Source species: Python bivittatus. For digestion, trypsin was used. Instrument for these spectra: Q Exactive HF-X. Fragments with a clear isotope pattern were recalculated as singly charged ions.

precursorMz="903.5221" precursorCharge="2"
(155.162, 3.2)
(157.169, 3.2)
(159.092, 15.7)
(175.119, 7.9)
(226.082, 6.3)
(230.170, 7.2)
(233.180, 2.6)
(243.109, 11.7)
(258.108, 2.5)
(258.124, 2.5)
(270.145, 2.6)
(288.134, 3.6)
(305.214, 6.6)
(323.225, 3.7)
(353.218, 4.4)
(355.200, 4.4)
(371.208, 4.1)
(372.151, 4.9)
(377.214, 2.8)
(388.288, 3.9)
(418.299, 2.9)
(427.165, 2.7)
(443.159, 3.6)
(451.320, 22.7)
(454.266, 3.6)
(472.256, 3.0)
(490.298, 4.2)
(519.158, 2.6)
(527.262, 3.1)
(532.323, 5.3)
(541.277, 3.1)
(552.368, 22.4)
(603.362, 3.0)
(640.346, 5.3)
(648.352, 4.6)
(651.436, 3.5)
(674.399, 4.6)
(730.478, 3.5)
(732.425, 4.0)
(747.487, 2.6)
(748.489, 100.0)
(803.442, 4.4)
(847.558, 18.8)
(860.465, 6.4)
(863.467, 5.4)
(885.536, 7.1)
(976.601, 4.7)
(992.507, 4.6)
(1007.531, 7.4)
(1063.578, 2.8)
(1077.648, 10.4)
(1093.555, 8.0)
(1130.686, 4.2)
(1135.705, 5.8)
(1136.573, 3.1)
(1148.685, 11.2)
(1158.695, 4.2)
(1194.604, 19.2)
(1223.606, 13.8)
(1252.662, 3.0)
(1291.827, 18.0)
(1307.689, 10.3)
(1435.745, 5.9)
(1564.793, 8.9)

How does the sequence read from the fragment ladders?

For the precursor at m/z 903.5221 in charge state 2+, the neutral mass is 1805.030 Da.

With water plus a proton (19.018) as the starting point, the y ladder from the C-terminus reads:
y1 451.320: +432.302 = K(+304.21)
y2 552.368: +101.048 = T
y3 651.436: +99.068 = V
y4 748.489: +97.053 = P
y5 847.558: +99.069 = V
y6 976.601: +129.043 = E
y7 1077.648: +101.047 = T
y8 1148.685: +71.037 = A
Going from the last y ion to the whole peptide (MH+): 657.35 = an unassigned stretch

b-ion series, N-terminus onward, starting at 1.007 (a proton):
b(n) 371.208: +370.201 = an unassigned stretch
b(n) 472.256: +101.048 = T

Given the precursor mass, the b ion at 472.256 and the y ion at 1148.685 break bonds that are 186.10 apart: a mass that would fit S + V

These singly charged ions give only part of the sequence: [gap 370.201]T[gap 186.10]ATEVPVTK[TMTpro].

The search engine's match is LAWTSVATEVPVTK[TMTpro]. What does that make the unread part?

Gap 370.201 -> LAW (370.200)
Gap 186.10 -> SV (186.100)
Peptide mass: 1805.026 Da (calculated).

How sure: 99%
Peak assignments: 451.320 -> y1 | 552.368 -> y2 | 651.436 -> y3 | 748.489 -> y4 | 847.558 -> y5 | 976.601 -> y6 | 1077.648 -> y7 | 1148.685 -> y8 | 371.208 -> b3 | 472.256 -> b4 | 730.478 -> y4-H2O | 541.277 -> b5-H2O | 640.346 -> b6-H2O | 258.124 -> int AW | 288.134 -> int WT | 159.092 -> imm(W) | 305.214 -> cleaved tag